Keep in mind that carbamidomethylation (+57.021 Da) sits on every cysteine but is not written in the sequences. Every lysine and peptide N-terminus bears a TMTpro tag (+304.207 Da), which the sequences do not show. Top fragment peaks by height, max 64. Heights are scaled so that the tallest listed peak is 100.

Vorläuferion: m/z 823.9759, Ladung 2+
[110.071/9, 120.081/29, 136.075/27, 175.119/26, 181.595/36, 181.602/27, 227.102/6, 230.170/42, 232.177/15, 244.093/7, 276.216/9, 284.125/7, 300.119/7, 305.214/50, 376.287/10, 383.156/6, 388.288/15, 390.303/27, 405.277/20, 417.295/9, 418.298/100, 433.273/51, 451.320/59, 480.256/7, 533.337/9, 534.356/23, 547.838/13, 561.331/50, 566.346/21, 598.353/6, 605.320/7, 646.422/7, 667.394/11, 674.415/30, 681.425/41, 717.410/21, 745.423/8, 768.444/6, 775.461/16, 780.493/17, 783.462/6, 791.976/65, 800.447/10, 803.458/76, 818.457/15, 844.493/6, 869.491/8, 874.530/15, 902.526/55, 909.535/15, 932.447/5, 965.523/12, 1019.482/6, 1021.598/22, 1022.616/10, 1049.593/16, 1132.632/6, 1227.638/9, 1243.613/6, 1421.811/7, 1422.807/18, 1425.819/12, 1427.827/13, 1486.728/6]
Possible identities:
1) QQLEVFM[+15.9949]K [confident]
Monoisotopic mass: 1645.9359 Da | Precursor error: +0.8 ppm | Bond coverage: 7 of 7 | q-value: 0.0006 | Measured neutral mass: 1645.937 Da | Residues the ladder does not order: none
Assigned peaks: b4 at 803.46; precursor-CH4SO++ at 791.98; y1 at 451.32; b5 at 902.53; b1 at 433.27; tag ion at 305.21; b2 at 561.33; y3-CH4SO at 681.43; b3 at 674.42; imm. F at 120.08; y2-CH4SO at 534.36; a6 at 1021.60; a1 at 405.28; y4-CH4SO at 780.49; b6 at 1049.59; a4 at 775.46; y5-CH4SO at 909.54; a5 at 874.53; y6-CH4SO at 1022.62; a2 at 533.34; y3 at 745.42; a3 at 646.42; y2 at 598.35; b7-CH4SO at 1132.63; y4 at 844.49

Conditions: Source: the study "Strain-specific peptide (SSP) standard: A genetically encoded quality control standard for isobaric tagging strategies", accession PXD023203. This one is from Mus musculus. Mouse liver proteins digested with trypsin, peptides labelled with TMTpro 16-plex, pooled 1:1 across channels, C18 SPE; Orbitrap Eclipse LC-MS with hrMS2, SPS-MS3 or RTS-MS3 acquisition, with or without FAIMS. Protein digestion was performed with trypsin. Instrument = Orbitrap Eclipse; fragmentation = HCD.